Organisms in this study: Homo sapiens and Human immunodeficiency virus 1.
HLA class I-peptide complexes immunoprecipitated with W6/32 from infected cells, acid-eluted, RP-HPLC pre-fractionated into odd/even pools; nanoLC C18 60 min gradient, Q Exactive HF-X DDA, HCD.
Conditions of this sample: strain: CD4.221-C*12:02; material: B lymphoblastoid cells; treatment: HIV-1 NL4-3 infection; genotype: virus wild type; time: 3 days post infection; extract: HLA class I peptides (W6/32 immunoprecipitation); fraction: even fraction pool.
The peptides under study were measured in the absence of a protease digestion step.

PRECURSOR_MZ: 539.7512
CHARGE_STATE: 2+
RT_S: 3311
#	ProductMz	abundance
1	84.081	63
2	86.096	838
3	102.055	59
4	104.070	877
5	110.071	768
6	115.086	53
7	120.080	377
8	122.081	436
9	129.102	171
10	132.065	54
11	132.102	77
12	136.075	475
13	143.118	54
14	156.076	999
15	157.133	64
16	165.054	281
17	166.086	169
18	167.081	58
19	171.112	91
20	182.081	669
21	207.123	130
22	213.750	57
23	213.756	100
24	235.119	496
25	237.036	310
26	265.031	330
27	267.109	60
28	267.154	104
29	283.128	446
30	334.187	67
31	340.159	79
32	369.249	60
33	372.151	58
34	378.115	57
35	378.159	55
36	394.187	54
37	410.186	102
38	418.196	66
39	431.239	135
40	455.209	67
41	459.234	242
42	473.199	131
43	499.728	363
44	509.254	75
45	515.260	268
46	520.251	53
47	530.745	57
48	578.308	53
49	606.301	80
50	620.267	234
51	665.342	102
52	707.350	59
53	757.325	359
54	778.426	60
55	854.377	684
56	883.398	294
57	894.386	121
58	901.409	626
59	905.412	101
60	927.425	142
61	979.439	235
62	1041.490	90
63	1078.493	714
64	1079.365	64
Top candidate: (-17.03)-QLPHFTSEH
Assignment confidence: 0.99
Modifications: cyclisation to pyroglutamate on the N-terminus
Formula: C49H67N13O15
Calculated monoisotopic mass: 1077.4880 Da
Mass error: -0.1 ppm
Share of listed intensity explained: 41%
Cleavages seen: 6 of 8
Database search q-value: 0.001
Protein: U5 small nuclear ribonucleoprotein 200 kDa helicase (SNRNP200, O75643)
Organism: Homo sapiens
Neutral mass: 1077.488 Da
Residues whose order the peaks leave open: Q1-L2, S7-E8
Annotated peaks:
156.08,y1
86.10,imm. L/I
110.07,imm. H
1078.49,parent
854.38,y7
120.08,imm. F
757.33,y6
459.23,b4
620.27,y5
431.24,a4
473.20,y4
905.41,b8-H2O
606.30,b5
267.11,y2-H2O
707.35,b6
102.06,imm. E
372.15,y3
530.75,parent-H2O²⁺
578.31,a5